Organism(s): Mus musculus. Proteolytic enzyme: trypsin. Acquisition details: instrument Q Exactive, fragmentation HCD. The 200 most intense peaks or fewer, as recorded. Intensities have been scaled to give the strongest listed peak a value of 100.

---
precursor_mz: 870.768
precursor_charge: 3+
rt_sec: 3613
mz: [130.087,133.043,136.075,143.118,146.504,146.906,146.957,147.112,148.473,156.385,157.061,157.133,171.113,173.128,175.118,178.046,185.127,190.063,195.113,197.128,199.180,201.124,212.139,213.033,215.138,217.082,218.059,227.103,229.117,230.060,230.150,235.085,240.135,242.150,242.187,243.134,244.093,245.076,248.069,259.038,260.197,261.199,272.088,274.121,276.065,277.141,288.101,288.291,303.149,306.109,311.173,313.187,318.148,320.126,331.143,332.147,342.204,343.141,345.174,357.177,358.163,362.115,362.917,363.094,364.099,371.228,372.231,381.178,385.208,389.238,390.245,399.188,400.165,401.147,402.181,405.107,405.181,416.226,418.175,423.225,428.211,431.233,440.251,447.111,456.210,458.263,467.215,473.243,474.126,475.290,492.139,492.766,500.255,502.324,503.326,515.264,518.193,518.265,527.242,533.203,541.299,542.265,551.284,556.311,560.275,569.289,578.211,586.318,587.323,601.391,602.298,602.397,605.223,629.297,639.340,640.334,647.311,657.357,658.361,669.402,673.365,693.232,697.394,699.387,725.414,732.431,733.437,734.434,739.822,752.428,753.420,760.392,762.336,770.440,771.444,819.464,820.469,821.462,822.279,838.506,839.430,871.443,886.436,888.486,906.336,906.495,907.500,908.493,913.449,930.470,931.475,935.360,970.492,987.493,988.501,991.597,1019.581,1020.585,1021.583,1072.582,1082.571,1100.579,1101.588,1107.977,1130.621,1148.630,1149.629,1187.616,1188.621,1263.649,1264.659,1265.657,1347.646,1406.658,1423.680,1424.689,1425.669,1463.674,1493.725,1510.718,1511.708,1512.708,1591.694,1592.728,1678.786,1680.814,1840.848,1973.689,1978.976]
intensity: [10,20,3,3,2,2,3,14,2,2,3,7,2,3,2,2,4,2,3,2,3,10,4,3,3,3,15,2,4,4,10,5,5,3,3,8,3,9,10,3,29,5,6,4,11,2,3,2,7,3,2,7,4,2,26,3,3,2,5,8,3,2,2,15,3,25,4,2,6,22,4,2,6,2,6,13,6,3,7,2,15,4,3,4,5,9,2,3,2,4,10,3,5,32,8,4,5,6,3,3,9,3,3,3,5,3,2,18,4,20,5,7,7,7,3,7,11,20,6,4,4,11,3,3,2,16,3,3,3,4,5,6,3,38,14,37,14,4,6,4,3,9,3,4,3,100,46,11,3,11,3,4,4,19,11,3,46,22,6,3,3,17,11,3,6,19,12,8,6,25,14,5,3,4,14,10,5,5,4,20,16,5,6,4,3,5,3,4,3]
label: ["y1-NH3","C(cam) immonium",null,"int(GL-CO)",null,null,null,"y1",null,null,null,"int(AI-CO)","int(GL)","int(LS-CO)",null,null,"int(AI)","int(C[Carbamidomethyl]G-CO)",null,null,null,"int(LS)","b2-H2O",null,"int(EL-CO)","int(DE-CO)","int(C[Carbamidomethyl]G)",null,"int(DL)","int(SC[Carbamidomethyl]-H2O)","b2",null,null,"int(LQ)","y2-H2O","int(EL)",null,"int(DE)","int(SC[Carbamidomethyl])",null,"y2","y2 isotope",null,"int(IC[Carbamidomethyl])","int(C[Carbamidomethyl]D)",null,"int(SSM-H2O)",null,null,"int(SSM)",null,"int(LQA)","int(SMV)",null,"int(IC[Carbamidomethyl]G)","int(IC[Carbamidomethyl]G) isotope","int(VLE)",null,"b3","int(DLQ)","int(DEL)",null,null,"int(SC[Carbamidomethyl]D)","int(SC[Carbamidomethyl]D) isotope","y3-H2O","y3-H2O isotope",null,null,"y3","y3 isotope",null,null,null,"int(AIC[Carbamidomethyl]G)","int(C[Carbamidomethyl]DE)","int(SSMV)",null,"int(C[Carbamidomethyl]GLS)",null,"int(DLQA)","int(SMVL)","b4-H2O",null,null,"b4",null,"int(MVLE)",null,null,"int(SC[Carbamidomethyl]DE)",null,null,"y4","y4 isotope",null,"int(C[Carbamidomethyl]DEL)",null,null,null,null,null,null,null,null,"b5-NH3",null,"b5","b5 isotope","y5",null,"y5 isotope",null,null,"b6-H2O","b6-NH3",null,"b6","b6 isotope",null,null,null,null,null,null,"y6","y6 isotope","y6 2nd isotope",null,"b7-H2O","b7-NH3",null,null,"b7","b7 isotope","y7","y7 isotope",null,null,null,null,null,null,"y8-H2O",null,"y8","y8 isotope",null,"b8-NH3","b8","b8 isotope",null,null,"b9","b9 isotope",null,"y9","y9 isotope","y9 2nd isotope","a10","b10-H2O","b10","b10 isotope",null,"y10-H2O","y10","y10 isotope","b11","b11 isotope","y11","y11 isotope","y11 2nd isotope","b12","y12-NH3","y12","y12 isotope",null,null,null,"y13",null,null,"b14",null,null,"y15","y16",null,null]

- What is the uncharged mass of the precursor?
  It comes to 2609.282 Da, via (m/z − 1.00728) × 3.

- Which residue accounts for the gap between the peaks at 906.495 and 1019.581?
  The match is leucine or isoleucine (L/I): gap 113.086, residue mass 113.084.

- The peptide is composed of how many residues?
  Residue count: 23.

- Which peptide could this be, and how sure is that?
  TKDLQAIC[Carbamidomethyl]GLSC[Carbamidomethyl]DELSSMVLELK
Confidence: secure
Alternative assignments: none close